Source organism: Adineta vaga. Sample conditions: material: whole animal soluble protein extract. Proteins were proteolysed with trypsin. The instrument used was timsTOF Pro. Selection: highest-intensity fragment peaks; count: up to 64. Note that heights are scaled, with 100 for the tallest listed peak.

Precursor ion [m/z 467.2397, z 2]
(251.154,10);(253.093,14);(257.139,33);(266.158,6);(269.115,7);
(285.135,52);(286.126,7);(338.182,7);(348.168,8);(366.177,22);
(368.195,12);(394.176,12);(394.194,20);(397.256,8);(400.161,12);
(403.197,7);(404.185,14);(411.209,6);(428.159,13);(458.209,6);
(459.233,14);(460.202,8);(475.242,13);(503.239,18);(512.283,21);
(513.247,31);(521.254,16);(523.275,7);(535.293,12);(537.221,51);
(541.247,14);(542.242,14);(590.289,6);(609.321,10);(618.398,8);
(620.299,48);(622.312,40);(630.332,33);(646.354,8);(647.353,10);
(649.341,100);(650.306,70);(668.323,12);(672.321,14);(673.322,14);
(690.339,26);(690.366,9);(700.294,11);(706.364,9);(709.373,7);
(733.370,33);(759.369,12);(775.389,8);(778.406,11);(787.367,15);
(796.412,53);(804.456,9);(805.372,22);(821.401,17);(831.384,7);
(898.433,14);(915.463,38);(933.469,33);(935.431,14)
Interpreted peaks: y3 +LHK = 397.256 | y4 +D = 512.283 | y5 +H = 649.341 | y6 +F = 796.412 | b2 +HF = 285.135 | b4 +HD = 537.221 | b4++ = 269.115 | b5 +L = 650.306 | b6 +H = 787.367 | y6-H2O = 778.406 | b3-H2O = 404.185 | a2 = 257.139 | a5 = 622.312 | a6 = 759.369 | precursor = 933.469 | int(HDL) = 366.177 | int(FHD) = 400.161 | int(HDLH) = 503.239 | int(FHDL) = 513.247
Match: HFHDLHK (99%)
Modifications: none
Elemental formula: C43H60N14O10
Calculated monoisotopic mass: 932.4617 Da
Error: +3.4 ppm
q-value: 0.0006
Observed mass: 932.465 Da